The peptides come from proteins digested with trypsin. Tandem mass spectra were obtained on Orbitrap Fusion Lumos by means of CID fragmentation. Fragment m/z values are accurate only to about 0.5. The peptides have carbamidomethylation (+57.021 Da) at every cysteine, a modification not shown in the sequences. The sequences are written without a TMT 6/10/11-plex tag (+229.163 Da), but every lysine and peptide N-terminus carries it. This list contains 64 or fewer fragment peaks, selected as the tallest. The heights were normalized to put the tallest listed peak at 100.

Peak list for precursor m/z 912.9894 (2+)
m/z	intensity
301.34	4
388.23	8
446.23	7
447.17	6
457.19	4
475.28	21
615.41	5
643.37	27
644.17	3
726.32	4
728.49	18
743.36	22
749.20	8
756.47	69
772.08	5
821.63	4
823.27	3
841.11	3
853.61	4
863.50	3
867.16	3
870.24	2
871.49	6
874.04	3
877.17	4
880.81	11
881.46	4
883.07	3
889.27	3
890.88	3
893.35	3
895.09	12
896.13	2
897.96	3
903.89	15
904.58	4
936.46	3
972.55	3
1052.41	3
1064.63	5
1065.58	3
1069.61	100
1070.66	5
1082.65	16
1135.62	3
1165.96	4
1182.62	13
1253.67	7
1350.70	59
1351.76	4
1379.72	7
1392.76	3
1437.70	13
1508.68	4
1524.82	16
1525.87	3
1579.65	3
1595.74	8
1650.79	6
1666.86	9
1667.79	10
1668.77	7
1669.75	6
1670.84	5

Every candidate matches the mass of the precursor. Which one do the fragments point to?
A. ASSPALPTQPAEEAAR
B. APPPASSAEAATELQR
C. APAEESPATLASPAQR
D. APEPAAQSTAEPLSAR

Choice A (ASSPALPTQPAEEAAR).

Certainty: very high
Annotation: 301.34: b1, 388.23: b2, 446.23: y4, 457.19: b3-H2O, 475.28: b3, 615.41: a5, 643.37: b5, 726.32: y7-NH3, 728.49: a6, 743.36: y7, 756.47: b6, 853.61: b7, 871.49: y8, 903.89: prec-H2O++, 936.46: b8-H2O, 972.55: y9, 1052.41: y10-NH3, 1064.63: b9-H2O, 1069.61: y10, 1070.66: y10 isotope, 1082.65: b9, 1182.62: y11, 1253.67: y12, 1350.70: y13, 1379.72: b12, 1437.70: y14, 1508.68: b13, 1524.82: y15, 1525.87: y15 isotope, 1650.79: b15